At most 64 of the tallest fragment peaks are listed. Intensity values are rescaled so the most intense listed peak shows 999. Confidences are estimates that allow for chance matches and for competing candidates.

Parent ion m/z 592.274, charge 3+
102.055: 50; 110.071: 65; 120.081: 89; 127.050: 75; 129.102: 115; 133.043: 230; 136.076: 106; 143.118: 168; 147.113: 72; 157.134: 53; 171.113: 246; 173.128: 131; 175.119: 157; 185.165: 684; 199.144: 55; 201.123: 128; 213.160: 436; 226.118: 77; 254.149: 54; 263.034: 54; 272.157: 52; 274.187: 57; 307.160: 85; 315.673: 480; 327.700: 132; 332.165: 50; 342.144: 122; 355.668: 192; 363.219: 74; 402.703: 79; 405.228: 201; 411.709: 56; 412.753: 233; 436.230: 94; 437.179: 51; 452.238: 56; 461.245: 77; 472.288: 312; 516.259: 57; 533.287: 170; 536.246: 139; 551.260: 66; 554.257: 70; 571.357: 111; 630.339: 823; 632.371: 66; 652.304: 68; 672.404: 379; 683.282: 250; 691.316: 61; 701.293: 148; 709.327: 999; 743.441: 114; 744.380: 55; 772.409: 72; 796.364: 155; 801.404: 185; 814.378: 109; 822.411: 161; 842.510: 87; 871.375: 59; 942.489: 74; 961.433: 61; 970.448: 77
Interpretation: ETSHVM[+15.9949]LC[+57.0215]GNPQMVR
Confidence in the match: confident, 99%
Modifications: oxidation on M6 and carbamidomethylation on C8
Monoisotopic mass: 1773.7960 Da
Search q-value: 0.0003
Order taken from the database: E1-V5
Peaks accounted for:
630.34,y5
315.67,y5++
683.28,b6-H2O
133.04,imm(C(cam))
405.23,y3
801.40,y7
533.29,y4
175.12,y1
796.36,b7-H2O
701.29,b6
536.25,b5-H2O
342.14,b6-H2O++
814.38,b7
307.16,y5-NH3++
554.26,b5
652.30,y11-NH3++
110.07,imm(H)
961.43,y8
274.19,y2
516.26,y4-NH3
744.38,y6
437.18,b4-H2O
102.06,a1

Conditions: Digested with trypsin. The mass spectrometer used was Orbitrap Exploris 480, with HCD as the fragmentation method.